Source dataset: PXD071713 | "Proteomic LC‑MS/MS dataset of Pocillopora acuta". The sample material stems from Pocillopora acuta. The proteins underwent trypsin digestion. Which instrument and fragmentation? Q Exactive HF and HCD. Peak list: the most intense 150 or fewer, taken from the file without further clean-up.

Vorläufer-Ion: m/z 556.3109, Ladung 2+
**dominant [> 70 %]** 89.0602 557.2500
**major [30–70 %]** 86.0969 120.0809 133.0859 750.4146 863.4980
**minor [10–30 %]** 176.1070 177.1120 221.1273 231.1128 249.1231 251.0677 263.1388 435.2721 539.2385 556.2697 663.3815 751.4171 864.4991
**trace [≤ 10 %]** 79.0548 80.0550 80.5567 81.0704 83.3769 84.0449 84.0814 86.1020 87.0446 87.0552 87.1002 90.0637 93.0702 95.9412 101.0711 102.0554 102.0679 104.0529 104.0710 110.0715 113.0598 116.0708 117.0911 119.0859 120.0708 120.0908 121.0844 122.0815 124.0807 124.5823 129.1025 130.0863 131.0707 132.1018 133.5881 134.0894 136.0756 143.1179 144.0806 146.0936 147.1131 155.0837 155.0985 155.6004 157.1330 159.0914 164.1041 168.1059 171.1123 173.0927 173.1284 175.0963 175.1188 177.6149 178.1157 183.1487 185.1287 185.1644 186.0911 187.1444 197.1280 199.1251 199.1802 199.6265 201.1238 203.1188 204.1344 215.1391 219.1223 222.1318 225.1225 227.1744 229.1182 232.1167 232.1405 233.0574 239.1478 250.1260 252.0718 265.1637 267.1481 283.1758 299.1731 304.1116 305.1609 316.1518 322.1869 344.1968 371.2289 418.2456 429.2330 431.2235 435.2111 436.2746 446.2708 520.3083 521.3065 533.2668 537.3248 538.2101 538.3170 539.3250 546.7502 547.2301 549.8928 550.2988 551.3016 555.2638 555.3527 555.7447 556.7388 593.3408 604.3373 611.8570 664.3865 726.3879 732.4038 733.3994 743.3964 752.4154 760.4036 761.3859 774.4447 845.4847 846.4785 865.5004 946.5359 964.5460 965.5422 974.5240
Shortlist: {"FTLSLDLFR": 0.99}
PTMs: none
Theoretical neutral mass: 1110.6073 Da
Precursor error: -0.1 ppm
Observed mass: 1110.607 Da
Fragment annotation: 86.10 immonium L/I; 120.08 immonium F; 750.41 y6; 863.50 y7; 221.13 a2; 864.50 y7 iso1; 751.42 y6 iso1; 231.11 b2-H2O; 249.12 b2; 663.38 y5; 435.27 y3; 964.55 y8; 175.12 y1; 550.30 y4; 187.14 internal-TL-CO; 201.12 internal-LS; 965.54 y8 iso1; 173.13 internal-LS-CO; 344.20 b3-H2O; 215.14 internal-TL; 664.39 y5 iso1; 305.16 y2-NH3; 222.13 a2 iso1; 436.27 y3 iso1; 551.30 y4 iso1; 197.13 internal-TL-H2O; 429.23 internal-LSLD; 865.50 y7 iso2; 322.19 y2; 121.08 immonium F iso1; 752.42 y6 iso2; 232.12 b2-H2O iso1; 250.13 b2 iso1; 846.48 y7-NH3; 229.12 internal-LD; 533.27 y4-NH3; 316.15 internal-SLD; 732.40 y6-H2O; 418.25 y3-NH3; 845.48 y7-H2O; 946.54 y8-H2O